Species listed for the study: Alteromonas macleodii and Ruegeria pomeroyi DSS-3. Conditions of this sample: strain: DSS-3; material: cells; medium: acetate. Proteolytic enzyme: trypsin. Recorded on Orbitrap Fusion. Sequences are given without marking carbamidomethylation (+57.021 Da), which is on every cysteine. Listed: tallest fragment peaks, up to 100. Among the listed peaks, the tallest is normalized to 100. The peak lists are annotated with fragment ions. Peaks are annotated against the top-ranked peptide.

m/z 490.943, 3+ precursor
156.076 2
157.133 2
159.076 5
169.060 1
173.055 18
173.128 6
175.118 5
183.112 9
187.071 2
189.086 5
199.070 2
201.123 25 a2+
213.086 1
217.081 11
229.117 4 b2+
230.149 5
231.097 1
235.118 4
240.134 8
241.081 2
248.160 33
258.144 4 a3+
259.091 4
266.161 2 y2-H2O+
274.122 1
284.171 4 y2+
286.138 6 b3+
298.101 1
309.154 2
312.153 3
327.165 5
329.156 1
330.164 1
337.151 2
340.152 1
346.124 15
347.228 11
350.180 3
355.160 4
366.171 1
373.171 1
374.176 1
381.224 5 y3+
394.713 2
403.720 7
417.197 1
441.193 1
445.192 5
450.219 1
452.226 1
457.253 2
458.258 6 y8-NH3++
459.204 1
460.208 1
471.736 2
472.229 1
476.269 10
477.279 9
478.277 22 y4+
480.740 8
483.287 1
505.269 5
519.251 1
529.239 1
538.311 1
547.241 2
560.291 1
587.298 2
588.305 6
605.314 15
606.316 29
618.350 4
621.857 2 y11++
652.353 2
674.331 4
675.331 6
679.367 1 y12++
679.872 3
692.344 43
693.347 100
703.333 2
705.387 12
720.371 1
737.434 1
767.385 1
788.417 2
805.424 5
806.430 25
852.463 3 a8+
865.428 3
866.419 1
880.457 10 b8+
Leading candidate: LDGRPINNIPPHK, probability 90%
Formula: C65H107N21O18
Calculated mass: 1469.8103 Da
Explained intensity: 16%
Bond coverage: 7 of 12
Protein match: Spermidine/putrescine import ATP-binding protein PotA (potA, Q5LMU0)
Neutral mass: 1469.807 Da
Stretches of unproven order: R4-N8, H12-K13